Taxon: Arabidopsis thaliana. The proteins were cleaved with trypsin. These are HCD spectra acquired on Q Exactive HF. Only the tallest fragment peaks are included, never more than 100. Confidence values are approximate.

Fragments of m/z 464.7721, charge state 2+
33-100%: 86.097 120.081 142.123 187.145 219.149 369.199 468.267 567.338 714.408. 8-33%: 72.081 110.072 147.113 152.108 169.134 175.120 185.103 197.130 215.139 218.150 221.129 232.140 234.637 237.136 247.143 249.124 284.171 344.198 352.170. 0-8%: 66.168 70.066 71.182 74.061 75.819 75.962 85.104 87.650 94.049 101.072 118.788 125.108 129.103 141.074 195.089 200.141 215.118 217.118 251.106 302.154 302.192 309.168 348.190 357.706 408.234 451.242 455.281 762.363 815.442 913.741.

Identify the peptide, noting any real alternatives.
LTFVVHGR
Certainty: very strong, 99%

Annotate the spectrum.
175.120: y1, 232.140: y2, 369.199: y3, 468.267: y4, 234.637: y4^2+, 567.338: y5, 284.171: y5^2+, 714.408: y6, 357.706: y6^2+, 815.442: y7, 408.234: y7^2+, 215.139: b2, 352.170: y3-NH3, 451.242: y4-NH3, 197.130: b2-H2O, 344.198: b3-H2O, 187.145: a2, 195.089: int. HG, 219.149: int. FV-CO, 221.129: int. TF-CO, 237.136: int. VH, 247.143: int. FV, 249.124: int. TF, 348.190: int. TFV, 72.081: V immonium, 74.061: T immonium, 86.097: L/I immonium, 110.072: H immonium, 120.081: F immonium

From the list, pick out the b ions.
b2.

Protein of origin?
12S seed storage protein CRB (CRB, P15456), residues 89 to 96.

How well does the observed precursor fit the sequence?
The error is +0.7 ppm relative to the theoretical m/z of 464.7718.